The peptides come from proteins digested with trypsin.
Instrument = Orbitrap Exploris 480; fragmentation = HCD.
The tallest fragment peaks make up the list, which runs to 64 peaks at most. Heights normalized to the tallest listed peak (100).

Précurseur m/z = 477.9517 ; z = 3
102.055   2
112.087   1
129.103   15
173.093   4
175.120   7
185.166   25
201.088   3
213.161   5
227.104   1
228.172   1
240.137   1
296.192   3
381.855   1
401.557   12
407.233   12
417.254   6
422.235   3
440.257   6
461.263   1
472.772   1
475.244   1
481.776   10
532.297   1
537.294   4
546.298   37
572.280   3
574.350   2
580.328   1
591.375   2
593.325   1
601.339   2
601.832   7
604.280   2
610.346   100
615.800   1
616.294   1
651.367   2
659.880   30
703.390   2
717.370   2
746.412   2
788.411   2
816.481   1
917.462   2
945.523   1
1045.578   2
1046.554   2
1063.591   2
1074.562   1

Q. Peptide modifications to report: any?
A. None.

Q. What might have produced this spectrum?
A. LVKEEIELFRR 99%

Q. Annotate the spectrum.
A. {"E immonium": 102.055, "R-NH3 immonium": 112.087, "y1+": 175.120, "a2+": 185.166, "b2+": 213.161, "internal VK": 228.172, "y4++": 296.192, "y9+++": 407.233, "y6++": 417.254, "y10+++": 440.257, "y3-NH3+": 461.263, "y7-H2O++": 472.772, "y7++": 481.776, "y8-H2O++": 537.294, "y8++": 546.298, "y4-NH3+": 574.350, "y4+": 591.375, "y9-H2O++": 601.339, "y9-NH3++": 601.832, "y9++": 610.346, "y10-NH3++": 651.367, "y10++": 659.880, "y5-NH3+": 703.390, "y6-NH3+": 816.481, "y7-NH3+": 945.523, "y8-NH3+": 1074.562}